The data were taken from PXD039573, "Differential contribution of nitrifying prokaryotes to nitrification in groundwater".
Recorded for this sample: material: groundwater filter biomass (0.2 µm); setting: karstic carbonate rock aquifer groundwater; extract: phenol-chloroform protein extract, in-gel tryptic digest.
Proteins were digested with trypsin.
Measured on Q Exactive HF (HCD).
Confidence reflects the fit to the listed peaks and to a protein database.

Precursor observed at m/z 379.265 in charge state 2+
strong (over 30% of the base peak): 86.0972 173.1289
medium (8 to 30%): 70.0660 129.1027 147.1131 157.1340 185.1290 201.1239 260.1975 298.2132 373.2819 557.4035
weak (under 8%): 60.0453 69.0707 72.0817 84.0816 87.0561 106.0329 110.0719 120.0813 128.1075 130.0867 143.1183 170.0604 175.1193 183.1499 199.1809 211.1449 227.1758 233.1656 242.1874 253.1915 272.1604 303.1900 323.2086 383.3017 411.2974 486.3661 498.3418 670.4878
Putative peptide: SLALLLK (prob. 99%)
PTMs: none; Elemental formula: C36H68N8O9; Share of listed intensity explained: 85%; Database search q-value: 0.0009; Precursor neutral mass: 756.515 Da
Peak identities:
173.1289 a2
86.0972 imm(L/I)
557.4035 y5
298.2132 int LAL
201.1239 b2
260.1975 y2
185.1290 int LA
147.1131 y1
129.1027 y1-H2O
373.2819 y3
157.1340 int LA-CO
60.0453 a1
84.0816 imm(K-NH3)
486.3661 y4
199.1809 int LL-CO
130.0867 y1-NH3
227.1758 int LL
411.2974 int LALL
272.1604 b3
242.1874 y2-H2O
670.4878 y6